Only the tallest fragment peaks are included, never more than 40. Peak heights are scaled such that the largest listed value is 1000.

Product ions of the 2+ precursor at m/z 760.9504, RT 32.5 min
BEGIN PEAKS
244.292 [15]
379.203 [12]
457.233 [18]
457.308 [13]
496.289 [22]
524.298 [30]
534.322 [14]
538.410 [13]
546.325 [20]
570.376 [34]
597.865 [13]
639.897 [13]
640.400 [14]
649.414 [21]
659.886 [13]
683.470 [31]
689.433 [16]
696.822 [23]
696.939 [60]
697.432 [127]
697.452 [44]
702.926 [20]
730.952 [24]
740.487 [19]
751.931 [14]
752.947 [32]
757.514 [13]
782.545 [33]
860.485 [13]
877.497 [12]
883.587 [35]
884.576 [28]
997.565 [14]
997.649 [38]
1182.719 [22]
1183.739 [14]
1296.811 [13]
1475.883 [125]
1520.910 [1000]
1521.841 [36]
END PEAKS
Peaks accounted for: y5 (570.376); p-H2O++ (751.931); y8 (883.587)
Ranked matches:
- [+57.0215]-APLGQNTVLLRGPK - 30%
- anything else - 70%
Observed mass: 1519.886 Da

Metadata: Organism of origin: Arabidopsis thaliana. Recorded for this sample: material: seedlings; time: 10 days; extract: anti-GFP immunoprecipitation. Proteolysis: trypsin. MS instrument: timsTOF Pro | fragmentation: CID.